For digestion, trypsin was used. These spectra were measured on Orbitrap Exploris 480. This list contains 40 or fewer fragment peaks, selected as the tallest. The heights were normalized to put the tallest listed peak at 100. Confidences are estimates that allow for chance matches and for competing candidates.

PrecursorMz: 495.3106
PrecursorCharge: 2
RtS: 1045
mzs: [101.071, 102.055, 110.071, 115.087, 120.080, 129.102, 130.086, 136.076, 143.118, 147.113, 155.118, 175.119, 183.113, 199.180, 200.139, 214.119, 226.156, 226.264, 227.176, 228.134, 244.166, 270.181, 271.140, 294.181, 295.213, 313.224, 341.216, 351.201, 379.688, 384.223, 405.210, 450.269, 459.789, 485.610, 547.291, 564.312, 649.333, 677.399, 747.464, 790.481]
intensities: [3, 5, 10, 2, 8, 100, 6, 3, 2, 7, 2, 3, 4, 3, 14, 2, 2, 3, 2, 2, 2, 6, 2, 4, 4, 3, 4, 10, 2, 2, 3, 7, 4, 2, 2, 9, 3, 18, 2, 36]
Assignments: y1 (147.113) | y2 (294.181) | y3 (351.201) | y4 (450.269) | y5 (564.312) | y6 (677.399) | y7 (790.481) | y8(2+) (459.789) | b2 (200.139) | b3 (313.224) | y1-H2O (129.102) | y1-NH3 (130.086) | y5-NH3 (547.291) | b2-NH3 (183.113) | b3-H2O (295.213) | internal LL-CO (199.180) | internal NV (214.119) | internal LL (227.176) | internal LN (228.134) | internal NVG (271.140) | internal LLN (341.216) | internal LNVG (384.223) | imm. F (120.080)
Call: AKLLNVGFK [confident, 99%]
Calculated monoisotopic mass: 988.6070 Da
Precursor mass error: -0.3 ppm
Bonds covered: 8 of 8
Stretches of unproven order: none